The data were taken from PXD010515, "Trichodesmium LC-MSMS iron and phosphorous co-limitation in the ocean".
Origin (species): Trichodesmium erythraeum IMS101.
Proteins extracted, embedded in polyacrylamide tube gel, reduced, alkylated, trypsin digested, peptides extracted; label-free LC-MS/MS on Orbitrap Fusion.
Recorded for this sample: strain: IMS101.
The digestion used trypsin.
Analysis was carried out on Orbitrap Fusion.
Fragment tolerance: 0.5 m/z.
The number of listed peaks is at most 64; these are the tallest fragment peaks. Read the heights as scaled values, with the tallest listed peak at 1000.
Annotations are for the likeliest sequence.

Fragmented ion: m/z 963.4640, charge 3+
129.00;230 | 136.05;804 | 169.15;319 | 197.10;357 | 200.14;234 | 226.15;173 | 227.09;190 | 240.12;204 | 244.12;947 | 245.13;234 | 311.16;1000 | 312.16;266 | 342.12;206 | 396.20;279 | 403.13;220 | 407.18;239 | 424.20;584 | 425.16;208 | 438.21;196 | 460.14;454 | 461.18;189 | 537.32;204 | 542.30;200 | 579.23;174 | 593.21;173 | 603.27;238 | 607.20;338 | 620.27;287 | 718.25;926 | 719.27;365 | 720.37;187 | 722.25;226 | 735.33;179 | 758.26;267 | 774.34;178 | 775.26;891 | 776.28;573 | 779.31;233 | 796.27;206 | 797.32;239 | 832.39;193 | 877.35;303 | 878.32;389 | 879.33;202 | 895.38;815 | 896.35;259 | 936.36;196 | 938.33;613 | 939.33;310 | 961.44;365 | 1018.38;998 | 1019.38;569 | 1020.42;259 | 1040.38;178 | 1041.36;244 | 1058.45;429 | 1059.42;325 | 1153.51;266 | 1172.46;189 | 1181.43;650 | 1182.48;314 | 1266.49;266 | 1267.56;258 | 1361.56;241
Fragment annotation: y(2) +PK 244.12; y(5) +NFD 620.27; y(6) +D 735.33; y(8) +PE 961.44; y(9) +G 1018.38; y(10) +Y 1181.43; b(7) 796.27; b(8) +V 895.38; b(9) +Y 1058.45; b(16)++ 936.36; y(2)-H2O 226.15; y(2)-NH3 227.09; y(3)-NH3 342.12; y(5)-NH3 603.27; y(6)-NH3 718.25; b(3)-NH3 403.13; b(4)-NH3 460.14; b(5)-NH3 607.20; b(6)-NH3 722.25; b(7)-NH3 779.31; b(8)-H2O 877.35; b(8)-NH3 878.32; b(9)-H2O 1040.38; b(9)-NH3 1041.36; b(10)-H2O 1153.51; b(11)-H2O 1266.49; y(1)-H2O or b(2)++ 129.00; imm. Y 136.05; b(4)-NH3 M+1 461.18; y(6)-NH3 M+1 719.27; b(8)-NH3 M+1 879.33; b(8) M+1 896.35; y(9) M+1 1019.38; b(9) M+1 1059.42; y(10) M+1 1182.48
First choice: QQYGFN(deam)GVYLLPVNLYGPEDNFDPK
Certainty: 0.75